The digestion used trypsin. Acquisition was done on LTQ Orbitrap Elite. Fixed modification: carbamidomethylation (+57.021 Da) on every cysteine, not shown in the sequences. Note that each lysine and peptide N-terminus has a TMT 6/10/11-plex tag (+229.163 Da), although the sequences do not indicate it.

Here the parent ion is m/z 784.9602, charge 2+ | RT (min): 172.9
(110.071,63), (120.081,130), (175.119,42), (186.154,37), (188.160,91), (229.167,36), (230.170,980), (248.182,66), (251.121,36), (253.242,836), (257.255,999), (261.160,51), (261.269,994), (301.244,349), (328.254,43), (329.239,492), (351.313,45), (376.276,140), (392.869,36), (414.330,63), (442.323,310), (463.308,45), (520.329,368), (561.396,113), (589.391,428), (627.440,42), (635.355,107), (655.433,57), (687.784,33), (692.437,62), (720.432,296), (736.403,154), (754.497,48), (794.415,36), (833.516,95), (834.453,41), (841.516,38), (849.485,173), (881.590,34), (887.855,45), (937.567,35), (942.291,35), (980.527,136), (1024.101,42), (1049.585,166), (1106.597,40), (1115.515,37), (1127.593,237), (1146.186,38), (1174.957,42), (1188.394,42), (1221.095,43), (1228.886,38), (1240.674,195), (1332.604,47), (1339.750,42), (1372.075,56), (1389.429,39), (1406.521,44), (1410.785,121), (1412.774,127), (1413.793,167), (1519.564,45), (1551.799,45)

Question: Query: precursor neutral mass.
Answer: 1567.906 Da, calculated as (m/z − 1.00728) × 2.

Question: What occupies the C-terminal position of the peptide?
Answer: The residue is lysine (K).

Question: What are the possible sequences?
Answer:
- VIFMLTDGSK (prob. 0.99)

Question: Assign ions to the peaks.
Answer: 230.170 (cleaved tag) | 329.239 (b(1)) | 589.391 (b(3)) | 520.329 (y(3)) | 301.244 (a(1)) | 442.323 (b(2)) | 720.432 (b(4)) | 1127.593 (y(8)) | 1240.674 (y(9)) | 849.485 (y(6)) | 1049.585 (b(7)) | 736.403 (y(5)) | 376.276 (y(1)) | 980.527 (y(7)) | 120.081 (immonium F) | 561.396 (a(3)) | 635.355 (y(4)) | 833.516 (b(5)) | 414.330 (a(2)) | 692.437 (a(4)) | 261.160 (internal-IF) | 463.308 (y(2))

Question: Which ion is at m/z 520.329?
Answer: m/z 520.329 is assigned as y(3), that is, the last 3 residues (GSK), charge 1+.